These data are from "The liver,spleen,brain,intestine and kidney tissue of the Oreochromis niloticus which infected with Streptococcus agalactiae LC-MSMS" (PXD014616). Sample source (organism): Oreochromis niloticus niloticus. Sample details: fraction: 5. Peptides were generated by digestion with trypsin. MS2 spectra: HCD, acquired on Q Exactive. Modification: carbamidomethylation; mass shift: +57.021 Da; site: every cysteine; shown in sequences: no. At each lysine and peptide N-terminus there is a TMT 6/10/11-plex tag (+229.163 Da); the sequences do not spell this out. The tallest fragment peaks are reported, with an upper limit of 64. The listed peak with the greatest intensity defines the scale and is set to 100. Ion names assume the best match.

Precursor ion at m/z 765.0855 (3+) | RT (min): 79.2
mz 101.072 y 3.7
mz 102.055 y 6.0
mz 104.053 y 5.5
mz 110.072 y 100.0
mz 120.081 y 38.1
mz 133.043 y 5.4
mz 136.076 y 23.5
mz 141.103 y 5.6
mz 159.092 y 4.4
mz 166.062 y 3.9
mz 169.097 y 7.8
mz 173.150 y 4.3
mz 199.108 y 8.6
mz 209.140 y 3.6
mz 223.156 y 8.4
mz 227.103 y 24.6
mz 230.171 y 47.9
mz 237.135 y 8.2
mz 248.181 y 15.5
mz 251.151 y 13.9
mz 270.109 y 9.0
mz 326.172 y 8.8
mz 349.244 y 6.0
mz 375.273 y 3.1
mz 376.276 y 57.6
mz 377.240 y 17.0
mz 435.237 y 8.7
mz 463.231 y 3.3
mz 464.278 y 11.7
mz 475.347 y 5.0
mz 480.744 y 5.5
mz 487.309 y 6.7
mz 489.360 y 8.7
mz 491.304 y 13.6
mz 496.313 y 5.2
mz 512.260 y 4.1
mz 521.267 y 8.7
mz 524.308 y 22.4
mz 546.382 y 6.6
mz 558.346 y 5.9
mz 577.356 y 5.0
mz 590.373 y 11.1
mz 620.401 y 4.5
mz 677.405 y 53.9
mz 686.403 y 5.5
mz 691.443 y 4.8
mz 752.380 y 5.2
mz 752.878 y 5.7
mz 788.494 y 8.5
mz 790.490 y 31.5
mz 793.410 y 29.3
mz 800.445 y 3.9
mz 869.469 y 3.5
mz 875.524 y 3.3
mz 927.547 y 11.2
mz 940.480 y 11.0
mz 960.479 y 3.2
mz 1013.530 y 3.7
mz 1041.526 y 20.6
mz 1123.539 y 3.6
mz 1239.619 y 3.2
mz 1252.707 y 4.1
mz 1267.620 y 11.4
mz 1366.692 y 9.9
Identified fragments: y1 at 376.28 | y2 at 491.30 | y3 at 590.37 | y4 at 677.41 | y5 at 790.49 | y6 at 927.55 | y6²⁺ at 464.28 | y9 at 1252.71 | b1 at 377.24 | b2 at 524.31 | b5 at 793.41 | b6 at 940.48 | b7 at 1041.53 | b9 at 1267.62 | b10 at 1366.69 | b11²⁺ at 752.38 | a1 at 349.24 | a2 at 496.31 | a7 at 1013.53 | int. TP at 199.11 | int. VH-CO at 209.14 | int. HL-CO at 223.16 | int. PE at 227.10 | int. VH at 237.14 | int. HL at 251.15 | int. PGD at 270.11 | int. PEV at 326.17 | int. PEVH at 463.23 | imm(E) at 102.06 | imm(H) at 110.07 | imm(F) at 120.08 | intact tag at 230.17 | b11²⁺+i at 752.88
Best hit: FFPGDFTPEVHLSVDK, 99%
Modified residues: only the fixed ones; Formula: C103[13C]8H163N21[15N]2O29; Error: +6.6 ppm; Matched intensity: 76%; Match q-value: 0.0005; Species: Oreochromis niloticus; Observed mass: 2292.235 Da; Termini: one end was not made by the enzyme; Order taken from the database: P3-D5, P8-E9